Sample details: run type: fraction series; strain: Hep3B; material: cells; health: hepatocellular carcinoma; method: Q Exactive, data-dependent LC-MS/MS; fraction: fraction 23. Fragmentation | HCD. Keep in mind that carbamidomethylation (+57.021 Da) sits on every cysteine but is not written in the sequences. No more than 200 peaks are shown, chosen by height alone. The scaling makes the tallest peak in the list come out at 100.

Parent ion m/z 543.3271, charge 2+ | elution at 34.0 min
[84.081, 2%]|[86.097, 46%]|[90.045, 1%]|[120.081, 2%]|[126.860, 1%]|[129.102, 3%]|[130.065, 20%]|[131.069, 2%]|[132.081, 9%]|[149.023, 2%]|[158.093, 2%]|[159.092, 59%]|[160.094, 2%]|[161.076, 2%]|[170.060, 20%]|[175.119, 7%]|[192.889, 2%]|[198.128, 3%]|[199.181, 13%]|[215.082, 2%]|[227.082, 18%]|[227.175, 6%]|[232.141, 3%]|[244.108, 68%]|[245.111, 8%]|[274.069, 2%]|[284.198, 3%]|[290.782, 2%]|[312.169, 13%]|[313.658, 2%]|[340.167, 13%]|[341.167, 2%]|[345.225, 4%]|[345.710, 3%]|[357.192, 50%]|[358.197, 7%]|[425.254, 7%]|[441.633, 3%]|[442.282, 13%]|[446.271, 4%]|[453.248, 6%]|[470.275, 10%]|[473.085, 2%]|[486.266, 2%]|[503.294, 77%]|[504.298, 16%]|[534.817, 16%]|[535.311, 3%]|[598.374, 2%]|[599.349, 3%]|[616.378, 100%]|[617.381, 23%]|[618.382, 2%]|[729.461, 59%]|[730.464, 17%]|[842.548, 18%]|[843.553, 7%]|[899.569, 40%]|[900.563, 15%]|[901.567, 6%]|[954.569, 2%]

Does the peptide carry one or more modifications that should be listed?
None.

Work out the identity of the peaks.
86.097 imm L/I, 158.093 y1-NH3, 159.092 imm W, 160.094 imm W iso1, 175.119 y1, 199.181 internal-LI-CO, 227.175 internal-LI, 232.141 y2, 244.108 b2, 245.111 b2 iso1, 284.198 internal-GLI, 345.225 y3, 357.192 b3, 358.197 b3 iso1, 442.282 a4, 446.271 y4, 470.275 b4, 486.266 y5-NH3, 503.294 y5, 504.298 y5 iso1, 534.817 precursor-NH3(2+), 599.349 y6-NH3, 616.378 y6, 617.381 y6 iso1, 618.382 y6 iso2, 729.461 y7, 730.464 y7 iso1, 842.548 y8, 843.553 y8 iso1, 899.569 y9

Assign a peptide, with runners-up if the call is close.
WGLILGTLGR
Reliability: 99%
Alternatives: none close